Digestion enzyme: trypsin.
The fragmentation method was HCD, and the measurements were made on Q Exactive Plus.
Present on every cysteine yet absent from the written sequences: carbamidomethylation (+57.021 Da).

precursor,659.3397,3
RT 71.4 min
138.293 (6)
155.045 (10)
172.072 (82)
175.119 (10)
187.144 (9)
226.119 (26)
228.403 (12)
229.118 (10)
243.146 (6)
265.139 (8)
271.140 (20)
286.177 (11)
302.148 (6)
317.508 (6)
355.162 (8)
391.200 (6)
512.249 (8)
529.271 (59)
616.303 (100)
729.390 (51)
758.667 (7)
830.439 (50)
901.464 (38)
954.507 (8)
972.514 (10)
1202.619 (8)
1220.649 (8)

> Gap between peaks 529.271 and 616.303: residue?
Between the peaks lies a gap of 87.032, matching serine (S), for which the residue mass is 87.032.

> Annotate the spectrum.
175.119: y1 | 529.271: y4 | 265.139: y4 2+ | 616.303: y5 | 729.390: y6 | 830.439: y7 | 901.464: y8 | 972.514: y9 | 172.072: b2 | 271.140: b3 | 512.249: y4-NH3 | 954.507: y9-H2O | 1202.619: y11-H2O | 155.045: b2-NH3 | 243.146: a3 | 226.119: internal PQ | 229.118: internal VE | 286.177: internal TAL | 355.162: internal PQE | 391.200: internal ATFA

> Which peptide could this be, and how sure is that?
1. GNVETALATFAATLSPQER (prob. 0.99)

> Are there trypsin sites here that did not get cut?
No.

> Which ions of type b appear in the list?
b2 and b3.